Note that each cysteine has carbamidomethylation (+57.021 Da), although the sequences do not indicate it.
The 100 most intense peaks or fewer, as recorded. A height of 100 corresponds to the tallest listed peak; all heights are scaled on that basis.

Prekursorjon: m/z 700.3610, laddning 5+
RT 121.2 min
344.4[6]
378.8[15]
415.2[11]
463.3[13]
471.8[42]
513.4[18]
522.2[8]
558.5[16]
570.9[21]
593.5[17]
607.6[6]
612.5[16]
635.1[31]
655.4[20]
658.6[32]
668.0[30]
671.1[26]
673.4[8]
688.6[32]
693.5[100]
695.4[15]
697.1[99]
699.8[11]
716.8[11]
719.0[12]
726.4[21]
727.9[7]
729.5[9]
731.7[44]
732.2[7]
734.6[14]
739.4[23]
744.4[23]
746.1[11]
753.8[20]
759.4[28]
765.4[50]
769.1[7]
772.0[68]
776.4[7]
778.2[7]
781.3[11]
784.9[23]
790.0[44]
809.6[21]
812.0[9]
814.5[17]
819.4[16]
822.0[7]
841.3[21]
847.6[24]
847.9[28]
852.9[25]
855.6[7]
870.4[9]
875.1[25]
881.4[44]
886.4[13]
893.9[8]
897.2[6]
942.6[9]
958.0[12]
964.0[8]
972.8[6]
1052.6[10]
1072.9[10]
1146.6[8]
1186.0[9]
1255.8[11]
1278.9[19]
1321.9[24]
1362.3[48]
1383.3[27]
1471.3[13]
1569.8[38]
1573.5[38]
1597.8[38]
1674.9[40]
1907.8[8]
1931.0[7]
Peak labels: 558.5 y6+, 673.4 y7+, 942.6 y10+, 471.8 y10++, 522.2 y11++, 671.1 y13++, 739.4 y14++, 688.6 y19+++, 772.0 y21+++, 809.6 y22+++, 847.6 y23+++, 881.4 y24+++, 744.4 b9+, 593.5 b13++, 769.1 b16++, 1907.8 b19+, 819.4 b23+++, 1278.9 b24++, 655.4 y7-H2O+, 726.4 b9-H2O+, 1052.6 b31+++ or y31+++, 697.1 p-H2O^5
Candidate sequences:
* FPVGGTGAGITNIIHTQGWIHCHTPATDASGPVK	near certain, 98%
Molecular formula: C155H237N45O46S
Theoretical neutral mass: 3496.7310 Da
Organism: Desulfonema magnum
Observed mass: 3496.769 Da
Order taken from the database: F1-G9, I14-H15, Q17-W19, C22-H23, P25-T27, A29-K34

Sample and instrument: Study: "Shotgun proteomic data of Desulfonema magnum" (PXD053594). Biological source: Desulfonema magnum str. Montpellier. Experimental condition: material: cells; medium: fumarate; extract: whole-cell lysate, in-solution tryptic digest (shotgun). The peptides result from digestion with trypsin. Recorded on Bruker Daltonics amaZon series. Fragment tolerance: 0.5 m/z.